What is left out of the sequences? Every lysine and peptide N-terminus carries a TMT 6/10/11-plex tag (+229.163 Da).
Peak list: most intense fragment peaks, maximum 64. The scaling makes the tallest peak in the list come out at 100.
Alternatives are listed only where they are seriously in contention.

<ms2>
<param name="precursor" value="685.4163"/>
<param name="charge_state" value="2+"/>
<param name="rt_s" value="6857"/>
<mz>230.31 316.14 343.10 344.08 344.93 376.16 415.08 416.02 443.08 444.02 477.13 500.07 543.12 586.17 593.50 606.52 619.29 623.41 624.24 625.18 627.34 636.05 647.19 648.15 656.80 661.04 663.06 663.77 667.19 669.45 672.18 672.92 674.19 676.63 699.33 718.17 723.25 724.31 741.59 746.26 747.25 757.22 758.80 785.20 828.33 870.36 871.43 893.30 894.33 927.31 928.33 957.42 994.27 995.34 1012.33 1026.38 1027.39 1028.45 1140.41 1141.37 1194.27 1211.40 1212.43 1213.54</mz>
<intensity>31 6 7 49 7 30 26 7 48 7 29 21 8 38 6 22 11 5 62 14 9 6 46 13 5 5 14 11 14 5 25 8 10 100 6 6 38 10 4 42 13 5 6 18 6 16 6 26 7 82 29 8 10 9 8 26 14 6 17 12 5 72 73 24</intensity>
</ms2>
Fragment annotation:
mz,ion
376.16,y1
477.13,y2
624.24,y3
723.25,y4
870.36,y5
927.31,y6
1026.38,y7
344.08,b1
443.08,b2
500.07,b3
647.19,b4
746.26,b5
893.30,b6
994.27,b7
316.14,a1
415.08,a2
718.17,a5
676.63,prec-18(2+)
444.02,b2 iso1
625.18,y3 iso1
648.15,b4 iso1
724.31,y4 iso1
747.25,b5 iso1
871.43,y5 iso1
894.33,b6 iso1
928.33,y6 iso1
1027.39,y7 iso1
Possible identities:
1. NVGFVFTK - 99%
Mods: only the fixed ones
Precursor error: +0.7 ppm
Backbone bonds with an ion: 7 of 7
Neutral mass: 1368.818 Da
Specificity: one end was not made by the enzyme
Stretches of unproven order: none

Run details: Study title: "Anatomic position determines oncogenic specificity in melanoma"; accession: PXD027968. The sample was obtained from Homo sapiens. Protein cleavage by trypsin. Instrument = Orbitrap Fusion Lumos; fragmentation = CID. MS2 resolution: low (0.5 m/z tolerance).